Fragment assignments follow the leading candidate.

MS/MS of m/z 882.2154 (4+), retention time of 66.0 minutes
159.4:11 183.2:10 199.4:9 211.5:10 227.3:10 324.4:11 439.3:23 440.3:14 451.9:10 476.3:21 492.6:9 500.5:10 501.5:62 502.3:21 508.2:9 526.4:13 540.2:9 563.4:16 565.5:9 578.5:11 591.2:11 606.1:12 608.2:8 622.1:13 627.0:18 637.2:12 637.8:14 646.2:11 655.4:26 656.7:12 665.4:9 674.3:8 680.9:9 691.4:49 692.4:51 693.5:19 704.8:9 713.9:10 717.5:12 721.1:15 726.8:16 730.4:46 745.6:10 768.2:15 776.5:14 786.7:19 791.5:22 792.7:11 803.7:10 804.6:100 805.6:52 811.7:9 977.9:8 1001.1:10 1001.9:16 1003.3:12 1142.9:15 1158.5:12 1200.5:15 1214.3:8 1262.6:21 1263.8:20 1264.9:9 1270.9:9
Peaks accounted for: 227.3 = b2 | 476.3 = y4 | 501.5 = y9(2+) | 563.4 = b5 | 591.2 = y5 | 622.1 = b11(2+) | 665.4 = b12(2+) | 691.4 = b6 | 692.4 = y6 | 693.5 = y6 isotope | 776.5 = a7 | 786.7 = b14(2+) | 791.5 = y7 | 792.7 = y7 isotope | 804.6 = b7 | 805.6 = b7 isotope | 1262.6 = b23(2+) | 1270.9 = y12
Candidate: LIQHAQIPPEDSEIITNM[+15.9949]AHLGVPIVTDSTLR selected as M+1
Reliability: 75%
Could also be: LIQHAQIPPEDSEIITN[+0.9840]M[+15.9949]AHLGVPIVTDSTLR (confidence 10%)
Neutral mass: 3524.832 Da (M+1 peak)

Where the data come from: This one is from Mus musculus. Conditions of this sample: material: retina; genotype: RhoP23H/WT heterozygous; health: retinitis pigmentosa model (autosomal dominant). Digest: trypsin. Spectra were acquired by HCD fragmentation; the instrument was Orbitrap Fusion Lumos. Fragment m/z values are accurate only to about 0.5.